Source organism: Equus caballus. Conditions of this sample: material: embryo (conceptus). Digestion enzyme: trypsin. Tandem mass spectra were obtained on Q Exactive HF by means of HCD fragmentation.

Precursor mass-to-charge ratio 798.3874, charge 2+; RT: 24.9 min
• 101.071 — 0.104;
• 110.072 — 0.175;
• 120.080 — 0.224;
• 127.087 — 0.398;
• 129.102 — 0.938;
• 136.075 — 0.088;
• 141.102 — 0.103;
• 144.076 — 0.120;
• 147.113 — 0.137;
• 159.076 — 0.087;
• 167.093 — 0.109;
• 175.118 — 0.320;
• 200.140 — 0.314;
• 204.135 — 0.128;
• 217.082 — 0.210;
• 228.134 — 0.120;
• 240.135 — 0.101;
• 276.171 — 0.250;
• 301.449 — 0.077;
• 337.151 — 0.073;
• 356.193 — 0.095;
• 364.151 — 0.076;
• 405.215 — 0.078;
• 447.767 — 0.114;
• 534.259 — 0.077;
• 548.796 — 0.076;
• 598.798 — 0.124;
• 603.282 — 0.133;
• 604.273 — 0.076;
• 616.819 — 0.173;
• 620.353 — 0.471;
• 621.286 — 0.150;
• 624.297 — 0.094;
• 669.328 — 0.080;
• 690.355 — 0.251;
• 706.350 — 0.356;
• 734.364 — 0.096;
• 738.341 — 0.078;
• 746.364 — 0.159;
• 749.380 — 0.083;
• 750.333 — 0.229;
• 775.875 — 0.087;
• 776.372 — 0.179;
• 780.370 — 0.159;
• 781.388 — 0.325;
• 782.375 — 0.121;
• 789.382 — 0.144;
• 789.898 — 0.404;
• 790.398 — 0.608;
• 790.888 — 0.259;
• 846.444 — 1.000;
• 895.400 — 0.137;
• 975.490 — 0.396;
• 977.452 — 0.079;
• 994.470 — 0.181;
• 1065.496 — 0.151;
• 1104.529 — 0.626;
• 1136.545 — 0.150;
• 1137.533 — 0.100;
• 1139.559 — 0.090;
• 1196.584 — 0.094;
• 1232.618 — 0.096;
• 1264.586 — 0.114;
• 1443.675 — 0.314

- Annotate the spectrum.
  175.118 y1, 620.353 y5, 846.444 y7, 975.490 y8, 1104.529 y9, 1232.618 y10, 616.819 y10(2+), 690.355 y11(2+), 217.082 b2, 364.151 b3, 621.286 b5, 750.333 b6, 603.282 b5-H2O, 789.382 prec-H2O(2+), 405.215 int. FKE, 534.259 int. FKEE, 120.080 immonium F, 136.075 immonium Y

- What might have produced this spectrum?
  #1 TDFKEEPEPGYKR | very strong

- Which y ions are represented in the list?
  y1, y5, y7, y8, y9, y10 and y11.